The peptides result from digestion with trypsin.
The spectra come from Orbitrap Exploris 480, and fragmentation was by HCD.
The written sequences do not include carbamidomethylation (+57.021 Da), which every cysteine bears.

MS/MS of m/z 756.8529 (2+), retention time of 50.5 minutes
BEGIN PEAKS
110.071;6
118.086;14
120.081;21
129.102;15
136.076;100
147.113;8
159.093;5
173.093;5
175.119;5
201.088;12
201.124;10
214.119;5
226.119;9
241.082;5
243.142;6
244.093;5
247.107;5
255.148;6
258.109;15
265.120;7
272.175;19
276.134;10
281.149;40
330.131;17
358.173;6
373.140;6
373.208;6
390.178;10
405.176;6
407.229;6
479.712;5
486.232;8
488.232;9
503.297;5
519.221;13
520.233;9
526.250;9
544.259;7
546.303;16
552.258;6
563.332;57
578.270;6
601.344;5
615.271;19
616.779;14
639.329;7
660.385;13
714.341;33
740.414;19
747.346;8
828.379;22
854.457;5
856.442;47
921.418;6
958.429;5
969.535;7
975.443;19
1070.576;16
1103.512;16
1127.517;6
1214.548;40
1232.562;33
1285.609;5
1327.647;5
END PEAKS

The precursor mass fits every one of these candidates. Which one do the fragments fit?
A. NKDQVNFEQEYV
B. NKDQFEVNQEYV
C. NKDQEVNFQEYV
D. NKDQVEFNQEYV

Candidate C. How many b and y ions does each candidate match? 11 for A, 11 for B, 14 for C and 12 for D.

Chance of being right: 99%
Peak identities: 118.086 (y1), 281.149 (y2), 243.142 (b2), 358.173 (b3), 486.232 (b4), 615.271 (b5), 714.341 (b6), 828.379 (b7), 975.443 (b8), 488.232 (b8++), 1103.512 (b9), 552.258 (b9++), 1232.562 (b10), 616.779 (b10++), 520.233 (y4-H2O), 226.119 (b2-NH3), 958.429 (b8-NH3), 479.712 (b8-NH3++), 1214.548 (b10-H2O), 214.119 (internal VN), 244.093 (internal DQ), 258.109 (internal QE), 276.134 (internal FQ), 390.178 (internal NFQ), 405.176 (internal FQE), 519.221 (internal NFQE), 120.081 (imm(F)), 136.076 (imm(Y))